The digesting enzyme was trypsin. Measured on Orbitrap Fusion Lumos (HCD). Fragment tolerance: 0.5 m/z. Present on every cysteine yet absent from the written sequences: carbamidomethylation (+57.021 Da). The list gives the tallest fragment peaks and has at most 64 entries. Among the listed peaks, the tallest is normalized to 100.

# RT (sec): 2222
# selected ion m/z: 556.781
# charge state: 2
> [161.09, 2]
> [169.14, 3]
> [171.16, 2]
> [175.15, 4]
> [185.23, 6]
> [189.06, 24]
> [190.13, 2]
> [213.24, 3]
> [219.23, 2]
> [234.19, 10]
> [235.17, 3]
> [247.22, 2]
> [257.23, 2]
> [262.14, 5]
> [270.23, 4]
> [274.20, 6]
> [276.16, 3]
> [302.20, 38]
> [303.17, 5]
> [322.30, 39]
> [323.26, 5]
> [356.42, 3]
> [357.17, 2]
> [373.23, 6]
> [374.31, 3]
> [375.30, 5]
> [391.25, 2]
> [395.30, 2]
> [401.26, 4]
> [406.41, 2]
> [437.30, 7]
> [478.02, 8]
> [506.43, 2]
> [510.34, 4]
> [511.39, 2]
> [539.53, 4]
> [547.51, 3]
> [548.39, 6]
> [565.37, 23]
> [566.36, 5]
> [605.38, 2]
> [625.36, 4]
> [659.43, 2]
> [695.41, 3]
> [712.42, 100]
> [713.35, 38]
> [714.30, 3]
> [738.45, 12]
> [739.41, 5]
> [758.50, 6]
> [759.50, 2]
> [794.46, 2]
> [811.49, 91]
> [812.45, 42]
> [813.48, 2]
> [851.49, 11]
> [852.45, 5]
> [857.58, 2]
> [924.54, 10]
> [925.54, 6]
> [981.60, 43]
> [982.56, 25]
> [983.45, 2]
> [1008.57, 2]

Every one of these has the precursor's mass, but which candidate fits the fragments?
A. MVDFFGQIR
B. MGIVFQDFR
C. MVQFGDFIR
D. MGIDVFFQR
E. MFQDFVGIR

Result: B, MGIVFQDFR. b and y ions with a match: 2 for A, 14 for B, 3 for C, 8 for D and 2 for E.

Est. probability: 99%
Explained peaks:
  161.09 a2
  171.16 b2-H2O
  175.15 y1
  189.06 b2
  274.20 a3
  302.20 b3
  322.30 y2
  401.26 b4
  437.30 y3
  565.37 y4
  566.36 y4+i
  659.43 b6-NH3
  695.41 y5-NH3
  712.42 y5
  713.35 y5+i
  794.46 y6-NH3
  811.49 y6
  812.45 y6+i
  924.54 y7
  925.54 y7+i
  981.60 y8
  982.56 y8+i